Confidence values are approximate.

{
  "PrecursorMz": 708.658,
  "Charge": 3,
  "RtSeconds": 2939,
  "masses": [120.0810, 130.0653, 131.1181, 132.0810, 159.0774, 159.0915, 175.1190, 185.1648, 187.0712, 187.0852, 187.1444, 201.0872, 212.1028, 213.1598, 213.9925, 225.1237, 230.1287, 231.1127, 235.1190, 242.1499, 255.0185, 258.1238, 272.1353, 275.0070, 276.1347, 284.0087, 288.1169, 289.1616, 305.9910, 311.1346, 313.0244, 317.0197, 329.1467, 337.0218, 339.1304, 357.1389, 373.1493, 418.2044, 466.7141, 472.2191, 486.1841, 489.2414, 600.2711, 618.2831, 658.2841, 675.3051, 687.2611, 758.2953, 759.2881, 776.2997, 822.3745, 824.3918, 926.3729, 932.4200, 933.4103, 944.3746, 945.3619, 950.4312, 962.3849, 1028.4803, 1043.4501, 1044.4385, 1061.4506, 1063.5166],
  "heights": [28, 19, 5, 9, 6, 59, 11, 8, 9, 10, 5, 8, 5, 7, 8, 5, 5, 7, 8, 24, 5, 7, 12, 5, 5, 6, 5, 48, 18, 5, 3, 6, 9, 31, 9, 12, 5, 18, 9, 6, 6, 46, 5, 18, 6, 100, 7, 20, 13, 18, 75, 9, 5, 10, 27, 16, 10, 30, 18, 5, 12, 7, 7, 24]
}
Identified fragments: 175.1190 is y1, 289.1616 is y2, 418.2044 is y3, 489.2414 is y4, 618.2831 is y5, 675.3051 is y6, 822.3745 is y7, 950.4312 is y8, 1063.5166 is y9, 776.2997 is b8, 962.3849 is b9, 1061.4506 is b10, 272.1353 is y2-NH3, 472.2191 is y4-NH3, 600.2711 is y5-H2O, 658.2841 is y6-NH3, 932.4200 is y8-H2O, 933.4103 is y8-NH3, 466.7141 is y8-H2O 2+, 357.1389 is b4-NH3, 486.1841 is b5-NH3, 687.2611 is b7-H2O, 758.2953 is b8-H2O, 944.3746 is b9-H2O, 945.3619 is b9-NH3, 1043.4501 is b10-H2O, 159.0774 is internal SA, 185.1648 is internal VL-CO, 187.0712 is internal DA, 201.0872 is internal AE, 213.1598 is internal VL, 230.1287 is internal AW-CO, 242.1499 is internal LQ, 258.1238 is internal AW, 276.1347 is internal QF, 288.1169 is internal SAE, 373.1493 is internal DAW, 120.0810 is F immonium, 159.0915 is W immonium
Potential peptides:
1) QSSAESDAWVLQFGEAENR, 0.99
Modified residues: none | Chemical formula: C90H134N26O34 | Calculated monoisotopic mass: 2122.9556 Da | Matched intensity: 78% | Bonds covered: 11 of 18 | From protein: Protein mab-21-like 2 (MAB21L2, Q9Y586) | Location: 222-240 | Order not shown by the fragments: Q1-A8

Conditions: The sample was taken from Homo sapiens. The sample was digested using trypsin. How were the ions fragmented? By HCD.